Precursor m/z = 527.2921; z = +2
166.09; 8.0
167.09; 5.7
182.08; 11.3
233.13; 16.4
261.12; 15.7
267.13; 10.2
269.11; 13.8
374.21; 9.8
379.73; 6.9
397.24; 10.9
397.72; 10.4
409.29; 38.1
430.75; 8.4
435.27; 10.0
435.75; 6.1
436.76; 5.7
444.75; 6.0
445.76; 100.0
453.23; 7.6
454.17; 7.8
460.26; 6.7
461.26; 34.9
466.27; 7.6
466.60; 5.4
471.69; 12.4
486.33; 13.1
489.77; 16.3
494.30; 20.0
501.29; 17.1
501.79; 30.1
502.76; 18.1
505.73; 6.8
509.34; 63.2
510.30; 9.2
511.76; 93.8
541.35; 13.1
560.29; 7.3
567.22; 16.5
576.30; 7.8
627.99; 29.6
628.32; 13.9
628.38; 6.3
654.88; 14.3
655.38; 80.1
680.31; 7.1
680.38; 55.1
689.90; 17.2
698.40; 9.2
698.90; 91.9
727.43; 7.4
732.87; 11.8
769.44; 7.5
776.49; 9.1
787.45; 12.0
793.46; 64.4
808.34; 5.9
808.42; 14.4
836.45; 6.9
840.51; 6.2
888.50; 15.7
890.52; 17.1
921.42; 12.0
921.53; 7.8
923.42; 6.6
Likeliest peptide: YPLWKVTF 99%
Modifications: none
Molecular formula: C55H76N10O11
Monoisotopic mass: 1052.5695 Da
Precursor mass error: +0.1 ppm
Intensity explained: 31%
Backbone bonds with an ion: 6 of 7
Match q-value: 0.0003
Protein match: Purine nucleoside phosphorylase (PNP, P00491)
Measured neutral mass: 1052.570 Da
Order not shown by the fragments: K5-V6
Annotation: [(166.09, "y1"), (233.13, "a2"), (261.12, "b2"), (267.13, "y2"), (374.21, "b3"), (397.24, "y6++"), (435.75, "b7-H2O++"), (436.76, "y7-H2O++"), (444.75, "b7++"), (445.76, "y7++"), (494.30, "y4"), (560.29, "b4"), (680.38, "y5"), (769.44, "b6-H2O"), (787.45, "b6"), (793.46, "y6"), (888.50, "b7"), (890.52, "y7")]

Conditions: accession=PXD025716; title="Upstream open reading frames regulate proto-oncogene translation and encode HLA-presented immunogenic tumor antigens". Sample source (organism): Homo sapiens. HLA class I immunoaffinity purification with pan-HLA antibody W6/32 from CD34-enriched progenitor cells; peptides separated on 25 cm PepMap nano-LC column, 90 min gradient, Orbitrap Fusion Lumos, data-dependent top-speed CID, m/z 400–650. Conditions of this sample: material: CD34-enriched hematopoietic progenitor cells from mobilized blood; clinical group: benign (no hematological malignancy); extract: HLA class I peptides (W6/32 immunoaffinity); method: nano-LC-MS/MS, Orbitrap Fusion Lumos, CID, positive. The samples were not digested with a protease. The method of fragmentation was CID.